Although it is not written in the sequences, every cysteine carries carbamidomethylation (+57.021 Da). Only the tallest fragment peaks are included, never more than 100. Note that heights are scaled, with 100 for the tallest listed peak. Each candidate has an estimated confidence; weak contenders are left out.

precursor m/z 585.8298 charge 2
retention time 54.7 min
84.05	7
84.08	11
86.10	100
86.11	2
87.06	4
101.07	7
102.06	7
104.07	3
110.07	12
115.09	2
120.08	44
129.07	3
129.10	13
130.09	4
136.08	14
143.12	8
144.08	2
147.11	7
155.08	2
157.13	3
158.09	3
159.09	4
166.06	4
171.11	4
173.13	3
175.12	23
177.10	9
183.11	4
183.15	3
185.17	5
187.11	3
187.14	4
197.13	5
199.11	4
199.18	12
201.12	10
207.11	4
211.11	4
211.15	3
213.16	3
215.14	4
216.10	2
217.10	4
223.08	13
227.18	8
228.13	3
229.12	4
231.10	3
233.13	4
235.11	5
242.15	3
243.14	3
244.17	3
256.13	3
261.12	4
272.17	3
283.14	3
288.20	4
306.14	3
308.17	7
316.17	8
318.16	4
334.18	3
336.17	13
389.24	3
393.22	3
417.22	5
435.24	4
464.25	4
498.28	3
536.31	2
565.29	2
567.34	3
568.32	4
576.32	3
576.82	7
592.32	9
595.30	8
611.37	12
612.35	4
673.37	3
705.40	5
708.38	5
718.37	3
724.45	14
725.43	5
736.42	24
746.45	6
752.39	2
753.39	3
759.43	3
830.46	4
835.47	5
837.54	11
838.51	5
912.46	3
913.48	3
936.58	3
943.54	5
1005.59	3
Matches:
1) [+27.9949]-HGLVPFAFVR (0.75)
2) anything else (0.25)
Observed mass: 1169.645 Da
What each peak is:
- 175.12: y(1)
- 736.42: y(6)
- 835.47: y(7)
- 1005.59: y(9)
- 166.06: b(1)
- 223.08: b(2)
- 336.17: b(3)
- 435.24: b(4)
- 158.09: y(1)-NH3
- 318.16: b(3)-H2O
- 417.22: b(4)-H2O
- 308.17: a(3)
- 576.82: precursor-H2O++
- 143.12: internal GL-CO
- 171.11: internal GL
- 185.17: internal LV-CO
- 197.13: internal VP
- 213.16: internal LV
- 86.10: imm. L/I
- 110.07: imm. H
- 120.08: imm. F

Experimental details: The material is from Homo sapiens. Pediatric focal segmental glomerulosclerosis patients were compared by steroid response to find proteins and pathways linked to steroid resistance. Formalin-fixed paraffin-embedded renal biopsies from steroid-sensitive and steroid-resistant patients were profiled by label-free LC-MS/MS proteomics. Sample conditions: material: kidney biopsy, formalin-fixed paraffin-embedded; clinical group: focal segmental glomerulosclerosis (children). Digestion of the proteins employed trypsin. The fragmentation method was HCD, and the measurements were made on Q Exactive HF.